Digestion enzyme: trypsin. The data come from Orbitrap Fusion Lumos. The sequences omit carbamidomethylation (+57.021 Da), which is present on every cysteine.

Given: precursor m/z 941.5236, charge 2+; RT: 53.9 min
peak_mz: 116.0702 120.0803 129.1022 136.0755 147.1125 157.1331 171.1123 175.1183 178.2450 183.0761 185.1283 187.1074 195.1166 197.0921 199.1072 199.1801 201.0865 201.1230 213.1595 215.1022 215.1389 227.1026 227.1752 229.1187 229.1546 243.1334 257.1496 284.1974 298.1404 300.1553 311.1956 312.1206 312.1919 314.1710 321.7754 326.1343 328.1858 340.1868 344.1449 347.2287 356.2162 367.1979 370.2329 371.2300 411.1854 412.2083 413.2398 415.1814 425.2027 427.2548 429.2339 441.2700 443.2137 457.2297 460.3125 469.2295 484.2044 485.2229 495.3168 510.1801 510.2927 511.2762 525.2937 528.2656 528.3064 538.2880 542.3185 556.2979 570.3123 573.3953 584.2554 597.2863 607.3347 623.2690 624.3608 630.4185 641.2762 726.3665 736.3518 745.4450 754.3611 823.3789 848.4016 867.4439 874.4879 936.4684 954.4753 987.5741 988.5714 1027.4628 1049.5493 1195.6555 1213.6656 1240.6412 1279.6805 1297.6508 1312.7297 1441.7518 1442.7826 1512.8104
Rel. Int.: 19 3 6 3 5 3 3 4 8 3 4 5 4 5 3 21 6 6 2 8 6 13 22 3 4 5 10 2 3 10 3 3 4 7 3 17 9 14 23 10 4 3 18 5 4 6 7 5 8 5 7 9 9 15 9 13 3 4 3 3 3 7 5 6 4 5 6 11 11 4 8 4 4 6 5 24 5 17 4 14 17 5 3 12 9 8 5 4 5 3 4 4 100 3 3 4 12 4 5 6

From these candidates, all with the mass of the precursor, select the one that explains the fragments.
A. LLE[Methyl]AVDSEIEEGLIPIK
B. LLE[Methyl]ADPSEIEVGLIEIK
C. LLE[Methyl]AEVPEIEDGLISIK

Candidate C, LLE[Methyl]AEVPEIEDGLISIK. Ion matches (b and y): 6 for A, 7 for B and 16 for C.

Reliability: fairly confident, 90%
Peak labels: 129.1022 y1-H2O | 147.1125 y1 | 199.1801 a2 | 227.1752 b2 | 284.1974 GLI internal | 300.1553 AEV internal | 326.1343 E[Methyl]AE-H2O internal | 328.1858 LE[Methyl]A internal | 340.1868 PEI internal | 344.1449 E[Methyl]AE internal | 347.2287 y3 | 370.2329 b3 | 371.2300 GLIS internal | 415.1814 IEDG internal | 429.2339 y8-NH3++ | 441.2700 b4 | 443.2137 E[Methyl]AEV internal | 457.2297 LE[Methyl]AE internal | 460.3125 y4 | 469.2295 PEIE internal | 542.3185 a5 | 570.3123 b5 | 573.3953 y5 | 584.2554 PEIED internal | 607.3347 y11++ | 630.4185 y6 | 641.2762 PEIEDG internal | 745.4450 y7 | 874.4879 y8 | 987.5741 y9 | 988.5714 y9 isotope | 1195.6555 y11-H2O | 1213.6656 y11 | 1312.7297 y12 | 1512.8104 y14